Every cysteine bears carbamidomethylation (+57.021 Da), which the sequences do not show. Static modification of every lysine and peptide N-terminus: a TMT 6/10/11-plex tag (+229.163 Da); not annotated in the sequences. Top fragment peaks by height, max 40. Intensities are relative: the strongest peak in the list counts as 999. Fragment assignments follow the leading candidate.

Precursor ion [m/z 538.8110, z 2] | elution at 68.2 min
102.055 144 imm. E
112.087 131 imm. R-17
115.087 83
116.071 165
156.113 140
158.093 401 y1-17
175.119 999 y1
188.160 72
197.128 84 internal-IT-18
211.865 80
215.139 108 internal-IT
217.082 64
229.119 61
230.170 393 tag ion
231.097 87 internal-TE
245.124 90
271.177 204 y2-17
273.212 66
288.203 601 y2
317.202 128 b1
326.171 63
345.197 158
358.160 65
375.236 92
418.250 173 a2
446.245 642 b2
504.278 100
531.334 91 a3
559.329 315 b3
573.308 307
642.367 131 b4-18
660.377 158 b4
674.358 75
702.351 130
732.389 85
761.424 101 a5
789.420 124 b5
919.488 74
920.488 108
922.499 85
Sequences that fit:
1) SEITELR, probability 85%
2) SELTELR, probability 10%
Intensity explained: 70%
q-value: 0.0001

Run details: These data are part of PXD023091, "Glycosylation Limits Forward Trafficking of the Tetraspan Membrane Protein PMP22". Origin (species): Homo sapiens. Experimental condition: strain: HEK293; material: cell lysate; treatment: anti-myc co-immunoprecipitation (PMP22 bait); extract: anti-myc immunoprecipitate; method: TMT 6-plex, MudPIT LC-MS/MS. The protease used was trypsin. Fragmentation mode: HCD.